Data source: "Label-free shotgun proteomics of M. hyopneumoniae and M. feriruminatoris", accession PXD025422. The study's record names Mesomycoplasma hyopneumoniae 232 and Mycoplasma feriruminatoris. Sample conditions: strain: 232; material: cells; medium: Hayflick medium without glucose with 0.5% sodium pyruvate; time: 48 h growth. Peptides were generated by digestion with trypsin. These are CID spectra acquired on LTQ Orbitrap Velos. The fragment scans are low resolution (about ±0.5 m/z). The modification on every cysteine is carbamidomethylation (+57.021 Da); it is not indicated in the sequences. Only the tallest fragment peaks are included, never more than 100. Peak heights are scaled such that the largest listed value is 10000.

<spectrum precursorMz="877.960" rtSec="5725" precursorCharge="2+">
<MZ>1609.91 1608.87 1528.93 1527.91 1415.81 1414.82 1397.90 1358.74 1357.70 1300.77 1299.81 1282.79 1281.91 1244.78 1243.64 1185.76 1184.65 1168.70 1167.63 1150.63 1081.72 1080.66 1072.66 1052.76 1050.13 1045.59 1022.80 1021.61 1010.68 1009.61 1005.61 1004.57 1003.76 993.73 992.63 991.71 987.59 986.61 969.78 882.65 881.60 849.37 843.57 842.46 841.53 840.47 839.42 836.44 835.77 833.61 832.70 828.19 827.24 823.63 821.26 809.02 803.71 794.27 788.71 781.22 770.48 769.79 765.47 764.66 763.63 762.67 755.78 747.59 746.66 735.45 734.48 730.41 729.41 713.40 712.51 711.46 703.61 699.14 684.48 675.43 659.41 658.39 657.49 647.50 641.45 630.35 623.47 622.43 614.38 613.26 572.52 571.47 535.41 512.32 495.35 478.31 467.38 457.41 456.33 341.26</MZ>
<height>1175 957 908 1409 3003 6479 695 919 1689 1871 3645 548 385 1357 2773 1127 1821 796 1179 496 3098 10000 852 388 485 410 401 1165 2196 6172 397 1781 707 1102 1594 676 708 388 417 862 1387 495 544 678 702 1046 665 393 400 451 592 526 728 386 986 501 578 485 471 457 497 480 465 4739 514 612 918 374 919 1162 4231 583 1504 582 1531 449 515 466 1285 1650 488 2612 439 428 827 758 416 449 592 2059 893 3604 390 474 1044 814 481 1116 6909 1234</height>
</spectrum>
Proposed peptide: NLLGNYAQFYDPVIK, 0.99
PTMs: none
Formula: C83H123N19O23
Share of listed intensity explained: 75%
Bond coverage: 12 of 14
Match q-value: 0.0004
Source protein: lipoate--protein ligase (lplA, Q600Y0)
Position in protein: 100-114
Protein's organism: Mesomycoplasma hyopneumoniae
Observed mass: 1753.905 Da
Assignments: y9 1080.66 | y4 456.33 | y12 1414.82 | y8 1009.61 | y13 2+ 764.66 | y6 734.48 | b11 1299.81 | y5 571.47 | y9 M+1 1081.72 | y12 M+1 1415.81 | y10 1243.64 | b6-NH3 658.39 | y8 M+1 1010.68 | b11 M+1 1300.77 | b10 1184.65 | b9-NH3 1004.57 | y11 1357.70 | b6 675.43 | y8-NH3 992.63 | b7-NH3 729.41 | y13 1527.91 | y7 881.60 | y10 M+1 1244.78 | b3 341.26 | b10-NH3 1167.63 | b14 M+1 1609.91 | b9 1021.61 | y6 M+1 735.45 | b10 M+1 1185.76 | y4 M+1 457.41 | y8-NH3 M+1 993.73 | b5-NH3 495.35 | y14 2+ 821.26 | b14 1608.87 | y11 M+1 1358.74 | y13 M+1 1528.93 | y5 M+1 572.52 | y7 M+1 882.65 | b10-NH3 M+1 1168.70 | y8-H2O 991.71 | b7-NH3 M+1 730.41 | b6-NH3 M+1 659.41 | b5 512.32 | y10 2+ 622.43 | b6-H2O 657.49 | a6 647.50 | b9 M+1 1022.80 | b9-NH3 M+1 1005.61